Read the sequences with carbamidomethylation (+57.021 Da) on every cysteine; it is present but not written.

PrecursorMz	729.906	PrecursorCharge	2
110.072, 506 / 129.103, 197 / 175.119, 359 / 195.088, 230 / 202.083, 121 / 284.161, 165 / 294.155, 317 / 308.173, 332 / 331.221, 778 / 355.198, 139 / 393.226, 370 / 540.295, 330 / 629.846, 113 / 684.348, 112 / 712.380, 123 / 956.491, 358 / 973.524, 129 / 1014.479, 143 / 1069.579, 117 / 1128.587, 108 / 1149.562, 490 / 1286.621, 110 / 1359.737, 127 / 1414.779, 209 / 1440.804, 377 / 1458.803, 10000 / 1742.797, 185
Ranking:
  VTTALSVNVQDRR | 90%
Modified residues: none
Formula: C60H107N21O21
Intensity explained: 75%
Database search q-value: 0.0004
Protein's organism: Trypanosoma brucei
Stretches of unproven order: T3-L5, S6-D11
Identified fragments: y1 175.119, y2 331.221, y8 973.524, y11^2+ 629.846, y12 1359.737, b11 1128.587, y8-17 956.491, y9-17 1069.579, b3-18 284.161, b4-18 355.198, precursor 1458.803

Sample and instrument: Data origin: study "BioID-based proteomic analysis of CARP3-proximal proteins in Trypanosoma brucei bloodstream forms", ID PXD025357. Species: Trypanosoma brucei. Protein digestion was performed with trypsin. Instrument of acquisition: Q Exactive. Processing: isotope clusters collapsed and converted to charge 1; other peaks left as measured.